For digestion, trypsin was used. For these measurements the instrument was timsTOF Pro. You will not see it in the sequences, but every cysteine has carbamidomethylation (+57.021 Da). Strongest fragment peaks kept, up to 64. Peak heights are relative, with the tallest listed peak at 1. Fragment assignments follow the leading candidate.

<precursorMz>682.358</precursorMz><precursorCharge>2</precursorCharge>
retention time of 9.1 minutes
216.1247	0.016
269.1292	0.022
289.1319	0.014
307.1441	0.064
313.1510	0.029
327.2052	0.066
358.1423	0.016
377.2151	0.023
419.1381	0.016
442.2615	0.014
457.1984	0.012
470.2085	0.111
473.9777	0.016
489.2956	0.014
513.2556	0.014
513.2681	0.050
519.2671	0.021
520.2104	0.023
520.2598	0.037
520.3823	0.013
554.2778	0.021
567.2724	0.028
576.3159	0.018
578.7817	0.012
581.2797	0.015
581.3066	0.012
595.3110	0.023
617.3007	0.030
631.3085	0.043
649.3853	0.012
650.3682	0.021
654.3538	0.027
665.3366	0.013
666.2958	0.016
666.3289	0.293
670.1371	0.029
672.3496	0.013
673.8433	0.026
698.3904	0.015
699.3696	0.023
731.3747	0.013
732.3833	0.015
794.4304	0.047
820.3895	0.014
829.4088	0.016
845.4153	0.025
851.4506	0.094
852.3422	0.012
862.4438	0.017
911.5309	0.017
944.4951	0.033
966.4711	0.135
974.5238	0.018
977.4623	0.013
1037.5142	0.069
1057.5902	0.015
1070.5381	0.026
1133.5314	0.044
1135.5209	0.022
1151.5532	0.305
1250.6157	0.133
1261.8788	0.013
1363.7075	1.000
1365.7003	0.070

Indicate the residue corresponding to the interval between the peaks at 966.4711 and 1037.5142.
Peak-to-peak difference 71.0431; matches alanine (A), residue mass 71.0371.

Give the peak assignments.
y2 = 307.1441 | y3 = 470.2085 | y5 = 666.3289 | y6 = 794.4304 | y7 = 851.4506 | y8 = 966.4711 | y9 = 1037.5142 | y9++ = 519.2671 | y10 = 1151.5532 | y11 = 1250.6157 | b3 = 327.2052 | b5 = 513.2681 | b7 = 698.3904 | y2-H2O = 289.1319 | y10-H2O = 1133.5314 | y10-H2O++ = 567.2724 | y11-NH3++ = 617.3007 | precursor-NH3++ = 673.8433 | precursor = 1363.7075

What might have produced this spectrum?
LVNADGKPVYCK
Confidence: 99%

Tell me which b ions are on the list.
b3, b5 and b7.

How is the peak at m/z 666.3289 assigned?
The ion observed at m/z 666.3289 is y5. It represents the last 5 residues (PVYCK), charge 1+.

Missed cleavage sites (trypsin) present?
None were missed.

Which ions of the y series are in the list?
y2, y3, y5, y6, y7, y8, y9, y10 and y11.